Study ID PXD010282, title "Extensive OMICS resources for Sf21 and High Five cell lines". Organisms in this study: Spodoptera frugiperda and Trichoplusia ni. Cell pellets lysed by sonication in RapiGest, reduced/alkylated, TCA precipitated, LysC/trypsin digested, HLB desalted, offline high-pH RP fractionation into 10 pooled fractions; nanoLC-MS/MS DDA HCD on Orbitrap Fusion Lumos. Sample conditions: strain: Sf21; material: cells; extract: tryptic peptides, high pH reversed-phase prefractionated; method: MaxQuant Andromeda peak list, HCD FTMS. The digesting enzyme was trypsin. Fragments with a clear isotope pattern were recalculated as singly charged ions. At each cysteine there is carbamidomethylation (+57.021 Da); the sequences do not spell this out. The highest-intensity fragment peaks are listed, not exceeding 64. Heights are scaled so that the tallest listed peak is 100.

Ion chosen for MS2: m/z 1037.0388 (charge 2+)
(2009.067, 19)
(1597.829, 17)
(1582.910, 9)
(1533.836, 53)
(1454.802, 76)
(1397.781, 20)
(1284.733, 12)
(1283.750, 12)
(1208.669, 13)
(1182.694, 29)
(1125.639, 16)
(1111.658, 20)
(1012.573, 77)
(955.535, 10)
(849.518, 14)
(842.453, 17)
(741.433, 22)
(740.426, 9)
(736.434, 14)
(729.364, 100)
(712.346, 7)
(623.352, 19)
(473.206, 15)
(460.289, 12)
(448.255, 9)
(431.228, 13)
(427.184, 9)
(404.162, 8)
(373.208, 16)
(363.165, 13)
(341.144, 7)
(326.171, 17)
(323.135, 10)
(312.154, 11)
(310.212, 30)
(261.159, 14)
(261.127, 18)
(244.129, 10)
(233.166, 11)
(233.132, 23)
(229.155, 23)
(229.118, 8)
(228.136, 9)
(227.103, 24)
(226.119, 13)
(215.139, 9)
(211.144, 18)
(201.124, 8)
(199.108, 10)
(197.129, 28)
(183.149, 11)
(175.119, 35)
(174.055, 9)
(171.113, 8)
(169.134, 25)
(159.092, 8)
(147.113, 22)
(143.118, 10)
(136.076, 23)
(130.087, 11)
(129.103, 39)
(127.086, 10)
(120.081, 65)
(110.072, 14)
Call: M[Oxidation]LDDKGNTAVYLLYALTR
How sure: 0.99
Molecular formula: C92H149N23O29S | Theoretical neutral mass: 2072.0612 Da | Cleavages seen: 13 of 17
Interpreted peaks: 136.076 Imm-Y | 175.119 y1 | 197.129 b2-64 | 233.132 a2 | 261.127 b2 | 312.154 b3-64 | 427.184 b4-64 | 460.289 y4 | 473.206 b9-17(2+) | 623.352 y5 | 736.434 y6 | 849.518 y7 | 1012.573 y8 | 1111.658 y9 | 1182.694 y10 | 1283.750 y11 | 1397.781 y12 | 1454.802 y13 | 1582.910 y14